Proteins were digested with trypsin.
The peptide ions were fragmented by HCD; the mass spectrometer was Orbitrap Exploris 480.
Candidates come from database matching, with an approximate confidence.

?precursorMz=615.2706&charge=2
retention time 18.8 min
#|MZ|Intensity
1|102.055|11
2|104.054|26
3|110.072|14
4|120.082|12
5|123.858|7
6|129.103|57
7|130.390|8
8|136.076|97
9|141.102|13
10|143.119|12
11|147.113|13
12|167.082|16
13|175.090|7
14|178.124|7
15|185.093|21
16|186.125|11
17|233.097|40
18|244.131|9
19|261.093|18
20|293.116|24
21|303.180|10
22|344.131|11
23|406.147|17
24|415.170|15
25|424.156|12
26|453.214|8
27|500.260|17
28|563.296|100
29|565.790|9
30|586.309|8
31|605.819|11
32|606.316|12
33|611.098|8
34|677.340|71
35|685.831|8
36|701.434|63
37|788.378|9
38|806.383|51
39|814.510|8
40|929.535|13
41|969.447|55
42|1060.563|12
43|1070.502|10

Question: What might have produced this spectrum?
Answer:
  EMYENPYRGA - 99%

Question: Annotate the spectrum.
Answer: [(102.055, "a1"), (104.054, "M immonium"), (136.076, "Y immonium"), (233.097, "a2"), (261.093, "b2"), (293.116, "internal YE"), (303.180, "y3"), (406.147, "b3-H2O"), (424.156, "b3"), (563.296, "y5"), (677.340, "y6"), (788.378, "y7-H2O"), (806.383, "y7"), (969.447, "y8")]

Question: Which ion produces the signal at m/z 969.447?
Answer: The peak at m/z 969.447 is the ion y8, which here means the last 8 residues (YENPYRGA), charge 1+.

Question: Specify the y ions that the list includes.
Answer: y3, y5, y6, y7 and y8.

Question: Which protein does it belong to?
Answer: Acetyl-CoA carboxylase, carboxyltransferase component (SAMN02745219_00002, A0A1M6A4P3, Desulfofundulus thermosubterraneus), residues 462 to 471.

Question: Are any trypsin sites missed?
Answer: Number missed: 1, directly after R8.